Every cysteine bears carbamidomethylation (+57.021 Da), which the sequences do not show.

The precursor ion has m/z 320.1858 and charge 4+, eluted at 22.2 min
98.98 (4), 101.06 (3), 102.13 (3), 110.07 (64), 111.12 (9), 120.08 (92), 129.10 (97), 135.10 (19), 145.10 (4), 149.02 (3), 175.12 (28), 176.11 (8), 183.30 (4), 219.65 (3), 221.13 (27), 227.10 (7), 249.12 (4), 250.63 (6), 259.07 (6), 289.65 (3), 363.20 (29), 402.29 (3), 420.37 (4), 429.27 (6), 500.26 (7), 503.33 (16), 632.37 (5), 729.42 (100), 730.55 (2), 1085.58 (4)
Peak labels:
mz,ion
175.12,y1
402.29,y3
503.33,y4
632.37,y5
729.42,y6
429.27,y7++
249.12,b2
1085.58,b10-H2O
221.13,a2
227.10,int. PE
120.08,immonium F
Proposed peptides:
#1 TFTAKPETVKR, near certain, 99%
Precursor mass error: +0.1 ppm; Backbone bonds with an ion: 7 of 10; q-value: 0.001; Measured neutral mass: 1276.714 Da; Order not fixed by the main ion series: T1-F2, T3-A4, V9-K10

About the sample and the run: Runs appear to be phosphoproteomic analyses (HAMMOC phosphopeptide enrichment) of Klebsiella pneumoniae and a magA-related sample. Proteins were subjected to digestion with trypsin.